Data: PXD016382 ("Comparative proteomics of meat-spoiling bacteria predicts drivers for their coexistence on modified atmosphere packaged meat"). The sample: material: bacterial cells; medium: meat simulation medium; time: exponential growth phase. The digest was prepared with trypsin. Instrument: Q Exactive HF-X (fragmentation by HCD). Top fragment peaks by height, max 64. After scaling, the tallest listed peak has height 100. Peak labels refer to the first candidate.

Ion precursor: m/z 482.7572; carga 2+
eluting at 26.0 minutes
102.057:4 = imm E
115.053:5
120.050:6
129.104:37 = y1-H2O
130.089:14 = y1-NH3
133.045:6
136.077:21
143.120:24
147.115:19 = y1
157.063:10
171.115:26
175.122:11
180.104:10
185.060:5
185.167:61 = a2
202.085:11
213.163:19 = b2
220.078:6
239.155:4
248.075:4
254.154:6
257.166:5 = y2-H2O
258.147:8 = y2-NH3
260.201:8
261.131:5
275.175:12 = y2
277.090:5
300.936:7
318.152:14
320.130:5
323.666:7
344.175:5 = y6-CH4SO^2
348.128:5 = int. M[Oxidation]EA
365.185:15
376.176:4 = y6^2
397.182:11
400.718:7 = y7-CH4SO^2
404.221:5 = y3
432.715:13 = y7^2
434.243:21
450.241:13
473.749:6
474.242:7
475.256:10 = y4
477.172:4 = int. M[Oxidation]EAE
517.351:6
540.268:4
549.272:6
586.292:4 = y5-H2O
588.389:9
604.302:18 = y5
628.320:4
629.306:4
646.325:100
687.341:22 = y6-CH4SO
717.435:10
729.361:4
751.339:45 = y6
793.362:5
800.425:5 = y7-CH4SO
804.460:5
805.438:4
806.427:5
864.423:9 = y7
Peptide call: VLM[Oxidation]EAEQK as its M+1 isotope [strong, 90%]
PTMs: oxidation on M3 | Intensity explained: 43% | Backbone bonds with an ion: 7 of 7 | Precursor neutral mass: 963.500 Da (M+1 peak) | Residues the ladder does not order: none